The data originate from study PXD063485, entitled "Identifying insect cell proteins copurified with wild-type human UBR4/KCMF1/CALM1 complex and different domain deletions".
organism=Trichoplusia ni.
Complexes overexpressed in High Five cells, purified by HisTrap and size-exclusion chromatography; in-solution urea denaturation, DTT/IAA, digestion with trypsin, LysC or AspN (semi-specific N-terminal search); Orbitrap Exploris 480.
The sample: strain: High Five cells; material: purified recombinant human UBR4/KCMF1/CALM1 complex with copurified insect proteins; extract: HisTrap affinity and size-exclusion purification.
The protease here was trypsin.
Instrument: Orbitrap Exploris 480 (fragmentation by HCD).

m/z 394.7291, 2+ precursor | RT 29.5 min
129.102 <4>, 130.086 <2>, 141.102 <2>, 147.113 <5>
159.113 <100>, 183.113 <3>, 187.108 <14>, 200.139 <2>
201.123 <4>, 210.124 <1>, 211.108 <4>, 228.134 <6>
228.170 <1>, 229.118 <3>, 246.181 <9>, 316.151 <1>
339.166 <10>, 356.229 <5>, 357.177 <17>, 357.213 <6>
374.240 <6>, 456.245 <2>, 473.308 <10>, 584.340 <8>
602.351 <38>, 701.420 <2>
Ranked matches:
  SVEVQVK (99%)
Mods: none
Molecular formula: C34H61N9O12
Precursor mass error: -0.4 ppm
Cleavages seen: 6 of 6
Protein: Uncharacterized protein LOC113496134 (LOC113496134, A0A7E5VRY9)
Protein positions: 777-783
Taxon: Trichoplusia ni
Measured neutral mass: 787.444 Da
Peak annotations: 159.113 [a2]; 602.351 [y5]; 357.177 [internal-EVQ]; 187.108 [b2]; 339.166 [internal-EVQ-H2O]; 473.308 [y4]; 246.181 [y2]; 584.340 [y5-H2O]; 357.213 [y3-NH3]; 228.134 [internal-VQ]; 374.240 [y3]; 356.229 [y3-H2O]; 147.113 [y1]; 129.102 [y1-H2O]; 211.108 [internal-VE-H2O]; 201.123 [internal-VE-CO]; 229.118 [internal-VE]; 456.245 [internal-VEVQ]; 130.086 [y1-NH3]; 701.420 [y6]; 200.139 [internal-VQ-CO]; 316.151 [b3]; 228.170 [y2-H2O]